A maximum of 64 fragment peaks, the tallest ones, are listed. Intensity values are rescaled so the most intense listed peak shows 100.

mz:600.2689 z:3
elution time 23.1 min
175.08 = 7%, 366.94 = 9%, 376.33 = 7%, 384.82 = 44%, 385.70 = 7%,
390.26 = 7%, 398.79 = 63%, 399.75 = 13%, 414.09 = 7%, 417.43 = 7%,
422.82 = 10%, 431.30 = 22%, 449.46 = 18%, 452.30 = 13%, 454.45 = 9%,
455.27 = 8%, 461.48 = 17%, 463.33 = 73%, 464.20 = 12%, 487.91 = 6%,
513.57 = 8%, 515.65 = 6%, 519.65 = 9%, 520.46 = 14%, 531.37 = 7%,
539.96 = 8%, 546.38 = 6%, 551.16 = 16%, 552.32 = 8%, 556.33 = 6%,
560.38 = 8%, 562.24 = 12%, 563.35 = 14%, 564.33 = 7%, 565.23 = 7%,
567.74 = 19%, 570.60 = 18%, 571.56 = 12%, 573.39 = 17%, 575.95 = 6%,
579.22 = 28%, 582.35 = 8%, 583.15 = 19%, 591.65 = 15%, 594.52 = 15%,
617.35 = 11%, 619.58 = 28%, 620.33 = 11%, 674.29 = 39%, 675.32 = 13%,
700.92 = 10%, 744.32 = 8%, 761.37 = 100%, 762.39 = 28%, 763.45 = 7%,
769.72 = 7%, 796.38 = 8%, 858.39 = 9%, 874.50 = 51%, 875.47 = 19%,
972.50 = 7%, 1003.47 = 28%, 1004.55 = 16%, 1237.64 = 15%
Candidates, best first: {"M[+15.9949]NHYPHELSGGEQQR": "99%"}
Modified residues: oxidation on M1 | Monoisotopic mass: 1797.7853 Da | Precursor error: -0.2 ppm | Explained intensity: 61% | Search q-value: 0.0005 | Precursor neutral mass: 1797.785 Da
Peaks accounted for: 761.37 (y7), 463.33 (b7++), 398.79 (b6++), 874.50 (y8), 674.29 (y6), 619.58 (y11++), 1003.47 (y9), 762.39 (y7 isotope), 431.30 (y3), 875.47 (y8 isotope), 570.60 (y10++), 1004.55 (y9 isotope), 591.65 (b10++), 1237.64 (y11), 594.52 (precursor-H2O+++), 563.35 (b9++), 675.32 (y6 isotope), 562.24 (b4), 617.35 (y5), 700.92 (y12++), 519.65 (b8++), 513.57 (y13+++), 796.38 (b6), 560.38 (y4), 744.32 (y7-NH3), 769.72 (y13++), 175.08 (y1)

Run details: Conditions of this sample: organism: enrichment culture (Acetobacterium wieringae and Comamonas sp.); material: cells; medium: H2/bicarbonate minimal medium; treatment: isoprene; time: 10 days. Digestion of the proteins employed trypsin. Spectra were recorded on Orbitrap Fusion Lumos using HCD fragmentation. Expect fragment mass errors of up to 0.5 m/z.